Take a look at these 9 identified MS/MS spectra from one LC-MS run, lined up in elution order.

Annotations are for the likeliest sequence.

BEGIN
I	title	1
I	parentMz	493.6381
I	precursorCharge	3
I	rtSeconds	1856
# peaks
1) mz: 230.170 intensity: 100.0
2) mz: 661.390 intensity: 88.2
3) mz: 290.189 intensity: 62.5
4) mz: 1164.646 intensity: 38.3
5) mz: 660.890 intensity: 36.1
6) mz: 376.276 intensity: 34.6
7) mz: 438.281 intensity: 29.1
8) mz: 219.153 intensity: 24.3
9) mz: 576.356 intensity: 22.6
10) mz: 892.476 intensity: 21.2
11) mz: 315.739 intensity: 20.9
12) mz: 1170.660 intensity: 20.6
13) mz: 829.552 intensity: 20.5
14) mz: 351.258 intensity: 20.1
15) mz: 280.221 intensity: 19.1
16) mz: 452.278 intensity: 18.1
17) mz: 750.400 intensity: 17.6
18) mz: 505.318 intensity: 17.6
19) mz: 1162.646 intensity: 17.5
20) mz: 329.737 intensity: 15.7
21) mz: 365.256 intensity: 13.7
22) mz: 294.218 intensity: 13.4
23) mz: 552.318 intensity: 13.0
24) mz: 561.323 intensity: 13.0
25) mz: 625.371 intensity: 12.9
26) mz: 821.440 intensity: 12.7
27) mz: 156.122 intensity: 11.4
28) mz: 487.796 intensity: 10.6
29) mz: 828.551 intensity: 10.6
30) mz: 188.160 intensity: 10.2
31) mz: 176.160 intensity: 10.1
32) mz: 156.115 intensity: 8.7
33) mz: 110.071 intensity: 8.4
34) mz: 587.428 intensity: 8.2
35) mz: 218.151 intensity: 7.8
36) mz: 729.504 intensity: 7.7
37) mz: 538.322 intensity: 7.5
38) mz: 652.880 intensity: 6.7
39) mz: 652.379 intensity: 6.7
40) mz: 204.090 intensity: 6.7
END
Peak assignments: {"y1 +K[+229.1629]": 376.276, "y2 +E": 505.318, "y3 +A": 576.356, "y4 +C[+71.0371]": 750.400, "y5 +A": 821.440, "y6 +A": 892.476, "b1 +[+229.1629]-K[+229.1629]": 587.428, "b1++": 294.218, "b2++ +A": 329.737, "b3 +A": 729.504, "b3++": 365.256, "b4++ +C[+71.0371]": 452.278, "b5++ +A": 487.796, "b6++ +E": 552.318, "intact tag": 230.170}
Peptide call: [+229.1629]-K[+229.1629]AAC[+71.0371]AEK[+229.1629]
Chance of being right: 0.90

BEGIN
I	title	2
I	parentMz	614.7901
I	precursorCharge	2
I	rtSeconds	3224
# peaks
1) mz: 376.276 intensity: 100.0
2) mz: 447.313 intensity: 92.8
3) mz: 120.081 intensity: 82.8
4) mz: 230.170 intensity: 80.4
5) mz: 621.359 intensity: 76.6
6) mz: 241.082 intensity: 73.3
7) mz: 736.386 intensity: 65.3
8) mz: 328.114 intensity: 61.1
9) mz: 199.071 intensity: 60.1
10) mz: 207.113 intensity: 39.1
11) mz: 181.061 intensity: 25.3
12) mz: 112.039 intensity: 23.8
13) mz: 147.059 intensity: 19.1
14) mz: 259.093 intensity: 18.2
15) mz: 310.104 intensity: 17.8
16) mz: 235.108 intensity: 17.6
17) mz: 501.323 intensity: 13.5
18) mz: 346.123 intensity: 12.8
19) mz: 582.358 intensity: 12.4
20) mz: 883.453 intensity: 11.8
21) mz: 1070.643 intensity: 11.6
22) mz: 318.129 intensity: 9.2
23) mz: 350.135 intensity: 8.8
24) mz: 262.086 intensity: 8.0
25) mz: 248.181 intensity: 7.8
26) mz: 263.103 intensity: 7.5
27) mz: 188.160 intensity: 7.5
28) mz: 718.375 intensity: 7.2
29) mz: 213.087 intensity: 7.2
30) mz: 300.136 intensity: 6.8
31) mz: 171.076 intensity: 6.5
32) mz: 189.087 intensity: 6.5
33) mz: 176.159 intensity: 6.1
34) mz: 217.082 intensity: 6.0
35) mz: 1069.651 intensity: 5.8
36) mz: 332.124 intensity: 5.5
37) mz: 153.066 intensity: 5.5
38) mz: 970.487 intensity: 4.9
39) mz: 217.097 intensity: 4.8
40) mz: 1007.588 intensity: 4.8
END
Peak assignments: {"y1 +K[+229.1629]": 376.276, "y2 +A": 447.313, "y3 +C[+71.0371]": 621.359, "y4 +D": 736.386, "y5 +F": 883.453, "y6 +S": 970.487, "b2 +[+42.0106]-SE": 259.093, "b3 +S": 346.123, "y4-H2O": 718.375, "b2-H2O": 241.082, "b3-H2O": 328.114, "a3": 318.129, "int ES-CO": 189.087, "int ES-H2O": 199.071, "int SF-CO": 207.113, "int ES": 217.082, "int SF-H2O": 217.097, "int SF": 235.108, "int FD": 263.103, "int SFD-H2O": 332.124, "int SFD": 350.135, "imm F": 120.081, "intact tag": 230.170}
Peptide call: [+42.0106]-SESFDC[+71.0371]AK[+229.1629]
Chance of being right: 0.90

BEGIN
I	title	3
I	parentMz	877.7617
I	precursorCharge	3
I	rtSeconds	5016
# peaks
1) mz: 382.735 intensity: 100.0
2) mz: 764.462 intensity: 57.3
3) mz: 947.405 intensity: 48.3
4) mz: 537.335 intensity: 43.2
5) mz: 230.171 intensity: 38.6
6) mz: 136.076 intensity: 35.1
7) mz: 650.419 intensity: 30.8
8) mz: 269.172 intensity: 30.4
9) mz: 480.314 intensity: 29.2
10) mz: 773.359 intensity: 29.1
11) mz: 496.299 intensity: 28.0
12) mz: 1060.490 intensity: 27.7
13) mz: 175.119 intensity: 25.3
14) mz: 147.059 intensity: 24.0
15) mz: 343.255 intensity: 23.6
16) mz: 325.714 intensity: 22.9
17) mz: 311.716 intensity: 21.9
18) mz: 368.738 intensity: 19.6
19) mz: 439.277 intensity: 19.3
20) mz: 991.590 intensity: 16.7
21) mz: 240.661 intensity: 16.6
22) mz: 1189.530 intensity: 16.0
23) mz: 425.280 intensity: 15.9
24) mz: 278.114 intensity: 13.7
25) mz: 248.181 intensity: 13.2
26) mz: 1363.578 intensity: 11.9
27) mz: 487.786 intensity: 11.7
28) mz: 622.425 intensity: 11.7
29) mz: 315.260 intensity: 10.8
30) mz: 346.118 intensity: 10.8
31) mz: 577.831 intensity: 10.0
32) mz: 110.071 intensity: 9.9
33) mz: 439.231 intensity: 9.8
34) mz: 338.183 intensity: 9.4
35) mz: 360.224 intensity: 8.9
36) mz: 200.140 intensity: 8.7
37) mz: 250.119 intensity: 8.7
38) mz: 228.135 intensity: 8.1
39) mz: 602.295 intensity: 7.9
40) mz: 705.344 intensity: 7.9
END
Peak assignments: {"y1 +R": 175.119, "y2 +Y": 338.183, "y3 +T": 439.231, "y4 +Y": 602.295, "y6 +GN": 773.359, "y7 +C[+71.0371]": 947.405, "y8 +I": 1060.490, "y9 +E": 1189.530, "y10 +C[+71.0371]": 1363.578, "b1 +[+229.1629]-L": 343.255, "b2 +H": 480.314, "b2++": 240.661, "b3 +G": 537.335, "b3++": 269.172, "b4 +L": 650.419, "b4++": 325.714, "b5 +N": 764.462, "b5++": 382.735, "b6++ +I": 439.277, "b7 +N": 991.590, "b7++": 496.299, "b8++ +Y": 577.831, "b7-NH3++": 487.786, "a1": 315.260, "a4": 622.425, "int LN-CO": 200.140, "int LN": 228.135, "int NY-CO": 250.119, "int NY": 278.114, "int C[+71.0371]GN": 346.118, "imm H": 110.071, "imm Y": 136.076, "intact tag": 230.171}
Peptide call: [+229.1629]-LHGLNINYNC[+71.0371]EIC[+71.0371]GNYTYR
Chance of being right: 0.90

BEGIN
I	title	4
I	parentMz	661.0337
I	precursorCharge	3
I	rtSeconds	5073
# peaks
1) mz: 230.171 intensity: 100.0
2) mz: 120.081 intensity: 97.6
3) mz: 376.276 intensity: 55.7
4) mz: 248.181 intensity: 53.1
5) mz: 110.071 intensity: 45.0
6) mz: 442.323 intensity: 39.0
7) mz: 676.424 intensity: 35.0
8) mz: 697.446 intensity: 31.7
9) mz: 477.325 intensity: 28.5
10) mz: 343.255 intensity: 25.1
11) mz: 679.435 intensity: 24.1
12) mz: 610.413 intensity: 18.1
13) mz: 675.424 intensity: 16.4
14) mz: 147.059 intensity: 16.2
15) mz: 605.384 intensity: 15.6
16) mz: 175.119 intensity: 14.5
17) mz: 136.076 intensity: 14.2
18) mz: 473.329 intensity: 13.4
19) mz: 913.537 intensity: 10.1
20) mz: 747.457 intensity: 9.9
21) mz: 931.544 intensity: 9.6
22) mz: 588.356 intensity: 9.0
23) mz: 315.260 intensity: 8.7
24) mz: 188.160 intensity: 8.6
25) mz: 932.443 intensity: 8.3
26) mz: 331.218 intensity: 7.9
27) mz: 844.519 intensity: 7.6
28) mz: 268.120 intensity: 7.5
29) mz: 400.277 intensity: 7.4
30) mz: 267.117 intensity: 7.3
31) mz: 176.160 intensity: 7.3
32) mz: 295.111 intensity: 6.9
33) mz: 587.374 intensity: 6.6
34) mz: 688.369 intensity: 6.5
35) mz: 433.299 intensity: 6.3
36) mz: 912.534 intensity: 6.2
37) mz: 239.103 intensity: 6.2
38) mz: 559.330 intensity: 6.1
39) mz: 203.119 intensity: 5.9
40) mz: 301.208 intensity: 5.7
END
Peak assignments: {"y1 +K[+229.1629]": 376.276, "y2 +T": 477.325, "y3 +Q": 605.384, "y4 +A": 676.424, "y5 +A": 747.457, "b1 +[+229.1629]-I": 343.255, "b2 +V": 442.323, "b4 +PA": 610.413, "b5 +S": 697.446, "b6 +F": 844.519, "b7 +S": 931.544, "y3-H2O": 587.374, "y3-NH3": 588.356, "b5-H2O": 679.435, "b7-H2O": 913.537, "a1": 315.260, "imm F": 120.081, "intact tag": 230.171}
Peptide call: [+229.1629]-IVPASFSC[+71.0371]EAAQTK[+229.1629]
Chance of being right: 0.90

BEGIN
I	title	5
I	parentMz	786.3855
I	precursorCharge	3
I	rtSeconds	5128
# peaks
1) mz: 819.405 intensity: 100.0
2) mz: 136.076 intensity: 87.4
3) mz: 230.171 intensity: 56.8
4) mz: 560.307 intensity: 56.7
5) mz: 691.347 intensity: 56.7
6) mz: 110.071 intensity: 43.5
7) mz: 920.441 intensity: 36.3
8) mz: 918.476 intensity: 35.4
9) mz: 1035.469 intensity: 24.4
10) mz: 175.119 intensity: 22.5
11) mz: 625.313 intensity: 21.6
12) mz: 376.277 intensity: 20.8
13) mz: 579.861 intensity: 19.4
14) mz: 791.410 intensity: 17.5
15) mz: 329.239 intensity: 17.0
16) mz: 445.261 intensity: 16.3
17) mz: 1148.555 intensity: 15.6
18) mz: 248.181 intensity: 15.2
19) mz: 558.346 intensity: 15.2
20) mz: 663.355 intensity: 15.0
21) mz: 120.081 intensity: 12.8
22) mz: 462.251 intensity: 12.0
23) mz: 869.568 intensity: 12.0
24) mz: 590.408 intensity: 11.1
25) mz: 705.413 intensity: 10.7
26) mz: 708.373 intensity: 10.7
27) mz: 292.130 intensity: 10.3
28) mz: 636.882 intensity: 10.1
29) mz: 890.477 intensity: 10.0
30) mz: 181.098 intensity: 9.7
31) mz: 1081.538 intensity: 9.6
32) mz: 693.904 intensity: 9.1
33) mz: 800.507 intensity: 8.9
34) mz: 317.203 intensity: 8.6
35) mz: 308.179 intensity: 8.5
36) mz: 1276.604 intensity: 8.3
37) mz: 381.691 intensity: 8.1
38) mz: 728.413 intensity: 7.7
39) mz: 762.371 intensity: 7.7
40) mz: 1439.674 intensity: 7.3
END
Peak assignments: {"y1 +R": 175.119, "y3 +LC[+71.0371]": 462.251, "y4 +Y": 625.313, "y5 +H": 762.371, "y5++": 381.691, "y7 +TG": 920.441, "y8 +D": 1035.469, "y9 +L": 1148.555, "y10 +Q": 1276.604, "y11 +Y": 1439.674, "b1 +[+229.1629]-V": 329.239, "b3 +C[+71.0371]G": 560.307, "b4 +M": 691.347, "b5 +Q": 819.405, "b6 +V": 918.476, "b7 +Y": 1081.538, "a4": 663.355, "a5": 791.410, "a6": 890.477, "int YQ": 292.130, "imm H": 110.071, "imm Y": 136.076, "intact tag": 230.171}
Peptide call: [+229.1629]-VC[+71.0371]GMQVYQLDTGHYLC[+71.0371]R
Chance of being right: 0.90

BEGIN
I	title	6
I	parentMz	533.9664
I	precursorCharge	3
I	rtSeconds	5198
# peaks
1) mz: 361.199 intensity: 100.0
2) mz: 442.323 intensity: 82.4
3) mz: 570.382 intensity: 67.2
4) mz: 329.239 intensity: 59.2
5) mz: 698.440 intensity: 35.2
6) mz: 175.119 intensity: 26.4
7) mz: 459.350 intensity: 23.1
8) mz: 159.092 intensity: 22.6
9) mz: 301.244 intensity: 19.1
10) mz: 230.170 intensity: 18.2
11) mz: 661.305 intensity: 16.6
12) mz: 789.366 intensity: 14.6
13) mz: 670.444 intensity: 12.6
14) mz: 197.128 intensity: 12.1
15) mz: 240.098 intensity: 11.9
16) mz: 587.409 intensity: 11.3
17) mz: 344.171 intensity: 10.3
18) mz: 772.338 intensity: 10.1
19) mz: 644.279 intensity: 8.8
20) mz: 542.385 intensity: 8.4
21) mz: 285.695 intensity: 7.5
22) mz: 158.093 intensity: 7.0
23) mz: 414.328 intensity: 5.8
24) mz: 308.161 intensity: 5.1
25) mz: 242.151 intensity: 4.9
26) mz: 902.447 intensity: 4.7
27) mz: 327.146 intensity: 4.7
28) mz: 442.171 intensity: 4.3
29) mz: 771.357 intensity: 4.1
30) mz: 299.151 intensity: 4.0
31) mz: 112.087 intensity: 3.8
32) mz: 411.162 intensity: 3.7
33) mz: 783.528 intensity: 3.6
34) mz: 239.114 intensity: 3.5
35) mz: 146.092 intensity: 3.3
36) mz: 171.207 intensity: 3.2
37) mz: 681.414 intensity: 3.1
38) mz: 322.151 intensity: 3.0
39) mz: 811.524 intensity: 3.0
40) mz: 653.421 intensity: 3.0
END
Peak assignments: {"y1 +R": 175.119, "y2 +W": 361.199, "y5 +QGD": 661.305, "y6 +Q": 789.366, "y7 +L": 902.447, "b1 +[TMT6plex]-V": 329.239, "b2 +L": 442.323, "b3 +Q": 570.382, "b4 +Q": 698.440, "b5 +L": 811.524, "y1-NH3": 158.093, "y2-NH3": 344.171, "y5-NH3": 644.279, "y5-H2O++": 322.151, "y6-H2O": 771.357, "y6-NH3": 772.338, "b4-NH3": 681.414, "a1": 301.244, "a2": 414.328, "a3": 542.385, "a4": 670.444, "a5": 783.528, "int LQ": 242.151, "imm R-NH3": 112.087, "imm W": 159.092, "intact tag": 230.170}
Peptide call: [TMT6plex]-VLQQLQQGDWR
Chance of being right: 0.99

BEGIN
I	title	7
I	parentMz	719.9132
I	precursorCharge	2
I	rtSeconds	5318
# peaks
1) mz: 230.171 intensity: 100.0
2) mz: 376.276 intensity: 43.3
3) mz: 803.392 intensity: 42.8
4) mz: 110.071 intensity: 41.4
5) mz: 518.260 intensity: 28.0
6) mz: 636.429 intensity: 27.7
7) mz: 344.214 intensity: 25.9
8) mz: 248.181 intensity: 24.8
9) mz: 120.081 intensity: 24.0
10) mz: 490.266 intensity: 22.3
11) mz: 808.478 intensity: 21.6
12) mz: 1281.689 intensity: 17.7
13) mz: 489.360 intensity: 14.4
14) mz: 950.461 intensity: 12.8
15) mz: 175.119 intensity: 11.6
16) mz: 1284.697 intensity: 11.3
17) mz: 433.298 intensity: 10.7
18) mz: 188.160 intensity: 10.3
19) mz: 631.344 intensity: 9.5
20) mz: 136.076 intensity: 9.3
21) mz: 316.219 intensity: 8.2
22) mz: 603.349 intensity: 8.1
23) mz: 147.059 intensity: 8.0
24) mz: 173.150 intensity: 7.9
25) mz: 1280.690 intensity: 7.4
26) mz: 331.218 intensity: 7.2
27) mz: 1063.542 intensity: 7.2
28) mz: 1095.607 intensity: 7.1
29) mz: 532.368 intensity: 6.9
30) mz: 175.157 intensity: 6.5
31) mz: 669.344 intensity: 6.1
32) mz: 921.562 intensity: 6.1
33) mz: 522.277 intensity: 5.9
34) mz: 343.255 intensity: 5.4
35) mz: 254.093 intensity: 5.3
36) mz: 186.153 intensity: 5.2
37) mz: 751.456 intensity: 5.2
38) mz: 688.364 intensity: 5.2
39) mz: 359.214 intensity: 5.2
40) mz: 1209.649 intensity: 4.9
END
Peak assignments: {"y1 +K[+229.1629]": 376.276, "y2 +L": 489.360, "y3 +F": 636.429, "y4 +D": 751.456, "y5 +G": 808.478, "y6 +I": 921.562, "y7 +C[+71.0371]": 1095.607, "b1 +[+229.1629]-N": 344.214, "b2 +C[+71.0371]": 518.260, "b3 +I": 631.344, "b4 +G": 688.364, "b5 +D": 803.392, "b6 +F": 950.461, "b7 +L": 1063.542, "a1": 316.219, "a2": 490.266, "a3": 603.349, "imm F": 120.081, "intact tag": 230.171}
Peptide call: [+229.1629]-NC[+71.0371]IGDFLK[+229.1629]
Chance of being right: 0.90

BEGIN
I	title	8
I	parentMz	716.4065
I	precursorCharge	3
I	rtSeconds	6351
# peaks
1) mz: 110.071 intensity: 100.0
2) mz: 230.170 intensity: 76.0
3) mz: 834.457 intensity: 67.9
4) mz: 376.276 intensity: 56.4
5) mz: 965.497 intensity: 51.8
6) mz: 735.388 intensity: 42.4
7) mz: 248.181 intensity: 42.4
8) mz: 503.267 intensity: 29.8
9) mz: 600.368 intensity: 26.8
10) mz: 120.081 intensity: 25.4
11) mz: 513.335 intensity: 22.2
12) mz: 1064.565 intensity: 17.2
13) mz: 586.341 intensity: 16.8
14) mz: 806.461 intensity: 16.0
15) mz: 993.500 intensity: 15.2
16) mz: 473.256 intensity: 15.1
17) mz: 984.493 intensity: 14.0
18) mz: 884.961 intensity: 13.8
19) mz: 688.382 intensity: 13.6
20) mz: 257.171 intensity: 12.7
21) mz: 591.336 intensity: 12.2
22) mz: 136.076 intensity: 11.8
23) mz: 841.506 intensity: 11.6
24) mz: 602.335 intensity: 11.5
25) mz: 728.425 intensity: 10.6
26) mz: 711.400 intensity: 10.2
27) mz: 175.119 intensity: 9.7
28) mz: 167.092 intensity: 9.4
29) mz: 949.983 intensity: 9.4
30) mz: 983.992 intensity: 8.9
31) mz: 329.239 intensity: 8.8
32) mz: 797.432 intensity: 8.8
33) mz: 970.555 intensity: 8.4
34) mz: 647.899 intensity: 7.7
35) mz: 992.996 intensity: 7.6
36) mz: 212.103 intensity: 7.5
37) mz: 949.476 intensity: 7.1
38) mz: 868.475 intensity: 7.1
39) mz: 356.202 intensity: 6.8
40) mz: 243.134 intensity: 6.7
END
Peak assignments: {"y1 +K[TMT6plex]": 376.276, "y2 +H": 513.335, "y2++": 257.171, "y3 +S": 600.368, "y4 +Q": 728.425, "y5 +L": 841.506, "y6 +E": 970.555, "b1 +[TMT6plex]-V": 329.239, "b3 +FD": 591.336, "b5 +SG": 735.388, "b6 +V": 834.457, "b7 +M": 965.497, "b8 +V": 1064.565, "y4-NH3": 711.400, "y4-NH3++": 356.202, "a6": 806.461, "int IE": 243.134, "imm H": 110.071, "imm F": 120.081, "intact tag": 230.170}
Peptide call: [TMT6plex]-VFDSGVMVIELQSHK[TMT6plex]
Chance of being right: 0.99

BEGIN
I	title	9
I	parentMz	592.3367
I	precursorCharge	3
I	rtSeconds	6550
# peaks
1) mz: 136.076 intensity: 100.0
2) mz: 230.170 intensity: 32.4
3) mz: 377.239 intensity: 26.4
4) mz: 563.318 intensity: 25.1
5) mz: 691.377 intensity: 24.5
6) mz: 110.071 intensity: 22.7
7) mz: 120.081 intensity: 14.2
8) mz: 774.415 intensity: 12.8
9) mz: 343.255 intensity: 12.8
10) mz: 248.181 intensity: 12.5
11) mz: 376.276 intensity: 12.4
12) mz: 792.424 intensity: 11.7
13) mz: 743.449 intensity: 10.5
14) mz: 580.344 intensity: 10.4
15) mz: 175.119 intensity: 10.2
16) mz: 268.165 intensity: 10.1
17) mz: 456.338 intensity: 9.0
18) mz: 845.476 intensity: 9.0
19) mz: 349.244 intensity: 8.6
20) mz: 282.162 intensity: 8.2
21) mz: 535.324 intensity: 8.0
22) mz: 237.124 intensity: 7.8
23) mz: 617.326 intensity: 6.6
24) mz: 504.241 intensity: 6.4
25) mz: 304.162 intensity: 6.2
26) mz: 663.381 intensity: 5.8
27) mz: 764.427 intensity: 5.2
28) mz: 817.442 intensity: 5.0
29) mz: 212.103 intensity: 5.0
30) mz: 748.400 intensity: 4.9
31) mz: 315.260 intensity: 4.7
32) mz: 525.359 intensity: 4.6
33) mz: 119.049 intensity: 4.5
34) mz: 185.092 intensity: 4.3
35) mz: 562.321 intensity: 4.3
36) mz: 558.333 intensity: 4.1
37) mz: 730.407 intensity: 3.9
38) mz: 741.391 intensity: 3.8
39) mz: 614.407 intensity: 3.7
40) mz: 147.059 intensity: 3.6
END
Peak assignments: {"y1 +R": 175.119, "y2 +E": 304.162, "y4 +AE": 504.241, "y5 +L": 617.326, "y6 +L": 730.407, "y7 +S": 817.442, "b1 +[+229.1629]-I": 343.255, "b2 +I": 456.338, "b6": 845.476, "a1": 315.260, "intact tag": 230.170}
Peptide call: [+229.1629]-IIC[+71.0371]SAGLSLLAEER
Chance of being right: 0.90

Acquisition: The sample was sourced from Homo sapiens. Experimental condition: strain: HUDEP2; material: cells; mixed conditions: wild type and HBB knockout. Proteolysis was carried out with trypsin. Instrument and fragmentation method: LTQ Orbitrap, HCD.